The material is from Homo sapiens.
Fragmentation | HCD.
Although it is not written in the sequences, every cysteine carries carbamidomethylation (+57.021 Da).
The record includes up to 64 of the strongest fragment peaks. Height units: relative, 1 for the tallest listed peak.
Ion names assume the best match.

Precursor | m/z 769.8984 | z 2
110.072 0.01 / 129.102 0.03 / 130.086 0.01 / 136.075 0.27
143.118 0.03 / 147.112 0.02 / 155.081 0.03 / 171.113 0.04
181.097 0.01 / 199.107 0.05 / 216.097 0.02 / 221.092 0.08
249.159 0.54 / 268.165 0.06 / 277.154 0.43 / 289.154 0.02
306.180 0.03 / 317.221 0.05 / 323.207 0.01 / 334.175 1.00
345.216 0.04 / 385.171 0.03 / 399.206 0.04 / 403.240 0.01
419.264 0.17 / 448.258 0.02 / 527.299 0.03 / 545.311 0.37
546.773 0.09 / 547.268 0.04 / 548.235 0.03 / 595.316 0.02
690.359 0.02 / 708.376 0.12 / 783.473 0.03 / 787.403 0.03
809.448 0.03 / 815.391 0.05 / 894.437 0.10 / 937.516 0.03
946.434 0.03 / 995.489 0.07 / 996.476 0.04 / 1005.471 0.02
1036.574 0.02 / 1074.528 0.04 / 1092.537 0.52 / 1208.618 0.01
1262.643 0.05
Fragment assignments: 334.175 (b3), 249.159 (a2), 1092.537 (y10), 277.154 (b2), 545.311 (y5), 136.075 (immonium Y), 708.376 (y6), 894.437 (y8), 546.773 (y10++), 221.092 (internal YG), 995.489 (y9), 268.165 (internal GLP), 1262.643 (y12), 199.107 (internal PT), 1074.528 (y10-H2O), 171.113 (internal GL), 399.206 (internal PGLM), 385.171 (internal PTGE), 548.235 (internal PTGEY), 155.081 (internal PG), 129.102 (y1-H2O), 143.118 (internal GL-CO), 306.180 (a3), 448.258 (y4), 147.112 (y1), 130.086 (y1-NH3), 181.097 (internal PT-H2O)
Top hit: IYGLPTGEYPGLMK
Estimated probability: 99%
Alternatives: nothing close
Source protein: Peroxisomal sarcosine oxidase (PIPOX, Q9P0Z9)
Measured neutral mass: 1537.782 Da